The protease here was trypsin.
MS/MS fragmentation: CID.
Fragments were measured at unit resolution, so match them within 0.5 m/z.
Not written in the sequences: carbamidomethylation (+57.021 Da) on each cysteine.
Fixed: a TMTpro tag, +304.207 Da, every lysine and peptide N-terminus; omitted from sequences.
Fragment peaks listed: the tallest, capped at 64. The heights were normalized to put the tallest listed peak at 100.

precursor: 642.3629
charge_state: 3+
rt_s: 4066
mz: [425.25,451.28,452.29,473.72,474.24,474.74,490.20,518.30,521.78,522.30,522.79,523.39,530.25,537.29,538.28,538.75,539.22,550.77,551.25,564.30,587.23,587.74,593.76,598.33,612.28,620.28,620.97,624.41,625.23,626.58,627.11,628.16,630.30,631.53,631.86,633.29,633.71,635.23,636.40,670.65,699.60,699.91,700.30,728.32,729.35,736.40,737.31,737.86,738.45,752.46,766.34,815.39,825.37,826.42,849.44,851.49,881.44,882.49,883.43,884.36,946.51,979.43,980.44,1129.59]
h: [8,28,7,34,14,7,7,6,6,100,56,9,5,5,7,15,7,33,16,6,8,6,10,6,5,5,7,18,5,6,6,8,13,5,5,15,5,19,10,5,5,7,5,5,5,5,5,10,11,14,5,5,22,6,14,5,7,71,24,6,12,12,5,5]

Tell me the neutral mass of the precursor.
The m/z less the proton mass (1.00728), all multiplied by 3, is 1924.067 Da.

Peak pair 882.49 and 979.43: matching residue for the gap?
The distance between the peaks is 96.94, which fits the residue mass of proline (P), 97.05.

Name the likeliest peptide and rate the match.
FTNSAGPPPPGFK (99%)

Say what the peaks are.
| m/z | ion |
|---|---|
| 522.30 | y_7(2+) |
| 882.49 | b_6 |
| 473.72 | y_6(2+) |
| 550.77 | y_8(2+) |
| 451.28 | y_1 |
| 883.43 | b_6 iso1 |
| 825.37 | b_5 |
| 538.75 | b_8(2+) |
| 752.46 | y_4 |
| 849.44 | y_5 |
| 630.30 | y_10(2+) |
| 946.51 | y_6 |
| 979.43 | b_7 |
| 737.86 | b_12(2+) or y_12(2+) |
| 587.23 | b_9(2+) |
| 425.25 | y_5(2+) |
| 490.20 | b_7(2+) |
| 826.42 | b_5 iso1 |
| 598.33 | y_2 |
| 736.40 | b_4-H2O |
| 980.44 | b_7 iso1 |

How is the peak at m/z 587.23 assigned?
The peak at m/z 587.23 is assigned to b_9(2+), which represents the first 9 residues (FTNSAGPPP), charge 2+.

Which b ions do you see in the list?
b5, b6, b7, b8 and b9.

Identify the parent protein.
Store-operated calcium entry-associated regulatory factor (SARAF, Q96BY9), residues 217 to 229.